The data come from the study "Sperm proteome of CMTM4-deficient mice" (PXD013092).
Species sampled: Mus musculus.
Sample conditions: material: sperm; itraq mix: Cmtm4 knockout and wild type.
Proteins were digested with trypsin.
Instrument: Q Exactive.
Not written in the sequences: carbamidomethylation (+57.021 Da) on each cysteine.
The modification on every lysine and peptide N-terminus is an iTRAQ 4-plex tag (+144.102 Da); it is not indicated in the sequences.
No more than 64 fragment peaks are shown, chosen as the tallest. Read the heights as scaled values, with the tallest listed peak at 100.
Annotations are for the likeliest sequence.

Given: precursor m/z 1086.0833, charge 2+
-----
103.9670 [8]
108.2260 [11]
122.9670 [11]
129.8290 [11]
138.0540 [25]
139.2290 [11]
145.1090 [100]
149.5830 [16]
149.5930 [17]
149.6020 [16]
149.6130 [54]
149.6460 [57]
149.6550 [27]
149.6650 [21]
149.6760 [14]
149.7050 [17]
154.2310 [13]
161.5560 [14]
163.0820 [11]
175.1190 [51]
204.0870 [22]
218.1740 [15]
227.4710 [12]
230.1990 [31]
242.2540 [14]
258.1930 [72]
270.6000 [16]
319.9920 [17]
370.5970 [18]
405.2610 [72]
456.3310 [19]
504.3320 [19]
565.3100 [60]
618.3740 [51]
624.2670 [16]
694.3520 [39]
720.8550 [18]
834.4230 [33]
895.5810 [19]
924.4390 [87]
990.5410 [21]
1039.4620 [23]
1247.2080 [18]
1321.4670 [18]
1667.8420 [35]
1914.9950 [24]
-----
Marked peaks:
| m/z | ion |
|---|---|
| 145.1090 | tag ion |
| 924.4390 | y7 |
| 258.1930 | b1 |
| 405.2610 | b2 |
| 565.3100 | y4 |
| 618.3740 | b5 |
| 175.1190 | y1 |
| 694.3520 | y5 |
| 1667.8420 | y13 |
| 834.4230 | y13^2 |
| 230.1990 | a1 |
| 1039.4620 | y8 |
| 504.3320 | b3 |
| 720.8550 | y10^2 |
Call: IFVGGIKEDTEEYNLR
Probability: 0.99
Elemental formula: C92[13C]6H155N23[15N]2O30
Theoretical neutral mass: 2170.1514 Da
Precursor error: +0.3 ppm
Bonds covered: 10 of 15
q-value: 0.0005
Measured neutral mass: 2170.152 Da
Residues the ladder does not order: K7-E8, T10-E11, Y13-L15